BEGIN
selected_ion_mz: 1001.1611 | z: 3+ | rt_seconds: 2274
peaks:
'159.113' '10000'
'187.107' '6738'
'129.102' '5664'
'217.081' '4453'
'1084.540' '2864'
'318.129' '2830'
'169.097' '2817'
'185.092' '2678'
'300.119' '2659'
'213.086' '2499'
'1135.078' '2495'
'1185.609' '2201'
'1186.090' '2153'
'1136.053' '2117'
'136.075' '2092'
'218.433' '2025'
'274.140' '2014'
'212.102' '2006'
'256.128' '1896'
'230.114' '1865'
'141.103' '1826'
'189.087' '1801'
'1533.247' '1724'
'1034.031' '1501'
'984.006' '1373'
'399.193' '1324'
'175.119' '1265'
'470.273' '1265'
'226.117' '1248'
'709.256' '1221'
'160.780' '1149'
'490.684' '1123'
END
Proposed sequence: SVSETQTTTTSTEVQESVQSPAPRPTPR
Probability: 90%
Runners-up: n/a
Elemental formula: C123H205N37O50; Monoisotopic mass: 3000.4636 Da; Matched intensity: 66%; Bond coverage: 8 of 27; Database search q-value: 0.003; Observed mass: 3000.461 Da; Residues the ladder does not order: S1-V2, E4-Q6, T10-R24, P25-P27
What each peak is: 159.113 -> a(2)+, 187.107 -> b(2)+, 217.081 -> internal SE, 1084.540 -> y(20)++, 318.129 -> internal SET, 169.097 -> b(2)-H2O+, 185.092 -> internal SP, 300.119 -> internal SET-H2O, 1135.078 -> y(21)++, 1185.609 -> y(22)++, 274.140 -> b(3)+, 212.102 -> internal TQ-H2O, 256.128 -> b(3)-H2O+, 230.114 -> internal TQ, 189.087 -> internal TS, 1034.031 -> y(19)++, 175.119 -> y(1)+, 470.273 -> y(4)+

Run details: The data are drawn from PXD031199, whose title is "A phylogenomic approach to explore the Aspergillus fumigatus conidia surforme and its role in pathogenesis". Proteolysis: trypsin. Spectrometer: Q Exactive HF.